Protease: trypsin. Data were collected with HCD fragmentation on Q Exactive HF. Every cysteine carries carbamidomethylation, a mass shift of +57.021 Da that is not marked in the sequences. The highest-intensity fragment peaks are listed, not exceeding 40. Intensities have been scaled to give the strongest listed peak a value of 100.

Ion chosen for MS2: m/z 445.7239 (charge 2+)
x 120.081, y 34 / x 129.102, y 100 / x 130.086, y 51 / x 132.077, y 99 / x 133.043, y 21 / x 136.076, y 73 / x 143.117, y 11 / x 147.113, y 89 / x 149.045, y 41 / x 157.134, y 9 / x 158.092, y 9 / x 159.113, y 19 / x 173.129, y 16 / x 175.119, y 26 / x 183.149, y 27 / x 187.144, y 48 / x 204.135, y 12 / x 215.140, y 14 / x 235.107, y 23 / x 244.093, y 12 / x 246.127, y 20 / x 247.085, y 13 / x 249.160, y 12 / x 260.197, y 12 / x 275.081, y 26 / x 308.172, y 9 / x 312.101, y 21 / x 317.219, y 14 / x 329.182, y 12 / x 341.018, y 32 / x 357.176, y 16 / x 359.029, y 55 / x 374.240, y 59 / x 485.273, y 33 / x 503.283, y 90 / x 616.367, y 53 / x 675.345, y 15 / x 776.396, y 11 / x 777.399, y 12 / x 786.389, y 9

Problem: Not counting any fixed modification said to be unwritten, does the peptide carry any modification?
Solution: The answer is no.

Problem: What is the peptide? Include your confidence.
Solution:
1. NCIEGGIK, probability 0.99

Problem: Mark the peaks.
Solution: y1-H2O 129.102 | y5 503.283 | y1 147.113 | y4 374.240 | y6 616.367 | y1-NH3 130.086 | y5-H2O 485.273 | b2 275.081 | C(cam) immonium 133.043 | int. IEGG 357.176 | y3 317.219 | a2 247.085 | y2 260.197 | int. EGG 244.093 | y7 776.396

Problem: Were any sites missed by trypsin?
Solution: No, none.